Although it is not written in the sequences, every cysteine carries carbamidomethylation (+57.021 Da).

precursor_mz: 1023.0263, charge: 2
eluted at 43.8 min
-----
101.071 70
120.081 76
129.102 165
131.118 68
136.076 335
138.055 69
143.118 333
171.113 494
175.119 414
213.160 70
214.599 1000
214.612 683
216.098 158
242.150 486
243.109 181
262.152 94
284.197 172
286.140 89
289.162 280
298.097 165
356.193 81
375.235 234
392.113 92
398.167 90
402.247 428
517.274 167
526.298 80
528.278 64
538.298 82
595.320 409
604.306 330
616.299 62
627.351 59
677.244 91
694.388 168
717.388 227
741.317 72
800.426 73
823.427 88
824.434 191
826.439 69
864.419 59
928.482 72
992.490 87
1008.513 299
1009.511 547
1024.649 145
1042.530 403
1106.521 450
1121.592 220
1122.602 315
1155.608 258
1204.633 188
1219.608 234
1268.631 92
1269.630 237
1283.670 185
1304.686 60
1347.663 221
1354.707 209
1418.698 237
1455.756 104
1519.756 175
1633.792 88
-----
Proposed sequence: AVLQNTAQINQM(ox)LSDLNR, 99%
Calculated mass: 2044.0371 Da
Mass error: +0.4 ppm
Explained intensity: 45%
Cleavages seen: 16 of 17
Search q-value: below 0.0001
Observed mass: 2044.038 Da
Peak labels: 175.119 [y(1)], 289.162 [y(2)], 402.247 [y(3)], 517.274 [y(4)], 604.306 [y(5)], 717.388 [y(6)], 864.419 [y(7)], 992.490 [y(8)], 1106.521 [y(9)], 1219.608 [y(10)], 1347.663 [y(11)], 1418.698 [y(12)], 1519.756 [y(13)], 1633.792 [y(14)], 171.113 [b(2)], 284.197 [b(3)], 526.298 [b(5)], 627.351 [b(6)], 826.439 [b(8)], 800.426 [y(7)-CH4SO], 928.482 [y(8)-CH4SO], 1042.530 [y(9)-CH4SO], 1155.608 [y(10)-CH4SO], 1283.670 [y(11)-CH4SO], 1354.707 [y(12)-CH4SO], 1455.756 [y(13)-CH4SO], 143.118 [a(2)], 356.193 [LQN internal], 101.071 [immonium Q]
Apparently also in the isolation window: VADEM(ox)DVM(ox)LGQEVGYSIR (2+, m/z 1022.47): 286.140 [b(3)], 375.235 [y(3)], 538.298 [y(4)], 595.320 [y(5)], 677.244 [b(6)], 694.388 [y(6)], 823.427 [y(7)], 1008.513 [y(9)], 1121.592 [y(10)], 1268.631 [y(11)]

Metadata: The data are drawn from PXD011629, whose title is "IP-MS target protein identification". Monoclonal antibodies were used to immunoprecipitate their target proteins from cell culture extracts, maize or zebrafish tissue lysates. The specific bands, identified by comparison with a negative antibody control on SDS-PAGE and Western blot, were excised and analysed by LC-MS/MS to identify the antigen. Conditions of this sample: material: SDS-PAGE gel band of immunoprecipitate; treatment: immunoprecipitation with monoclonal antibody; extract: antibody pull-down, in-gel digest. Proteins were proteolysed with trypsin. Peptide fragmentation: HCD.